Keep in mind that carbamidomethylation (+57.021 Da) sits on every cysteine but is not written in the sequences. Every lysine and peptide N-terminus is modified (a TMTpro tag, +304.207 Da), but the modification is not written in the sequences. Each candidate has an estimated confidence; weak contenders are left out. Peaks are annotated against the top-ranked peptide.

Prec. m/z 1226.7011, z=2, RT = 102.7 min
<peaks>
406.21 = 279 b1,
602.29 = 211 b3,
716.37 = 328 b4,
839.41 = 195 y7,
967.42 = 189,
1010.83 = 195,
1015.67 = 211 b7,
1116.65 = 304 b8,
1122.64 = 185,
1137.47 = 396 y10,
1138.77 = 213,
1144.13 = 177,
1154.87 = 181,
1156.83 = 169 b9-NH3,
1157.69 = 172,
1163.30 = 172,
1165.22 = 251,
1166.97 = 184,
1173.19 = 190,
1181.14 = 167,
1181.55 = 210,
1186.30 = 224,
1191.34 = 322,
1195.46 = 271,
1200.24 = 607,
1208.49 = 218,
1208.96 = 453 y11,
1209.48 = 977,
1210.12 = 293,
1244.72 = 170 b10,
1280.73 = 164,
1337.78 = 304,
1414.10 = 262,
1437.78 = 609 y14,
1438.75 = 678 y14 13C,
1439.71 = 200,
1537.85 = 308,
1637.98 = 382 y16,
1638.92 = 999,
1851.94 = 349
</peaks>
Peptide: TPVNVTVTGAAGQIGYALLFR - 99%
PTMs: only the fixed ones | Matched intensity: 35% | Bond coverage: 9 of 20 | Protein match: Malate dehydrogenase (mdh, A0A291QDZ5) | Order not fixed by the main ion series: P2-V3, T6-V7, G9-A10, G12-I14, G15-R21

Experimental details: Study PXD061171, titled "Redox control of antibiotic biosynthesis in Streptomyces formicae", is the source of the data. Organism of origin: Streptomyces formicae. The sample: material: whole-cell biomass; medium: SFM agar; time: 5 days growth. Protein digestion was performed with trypsin. Instrument: Orbitrap Eclipse, CID. Fragment tolerance: 0.5 m/z.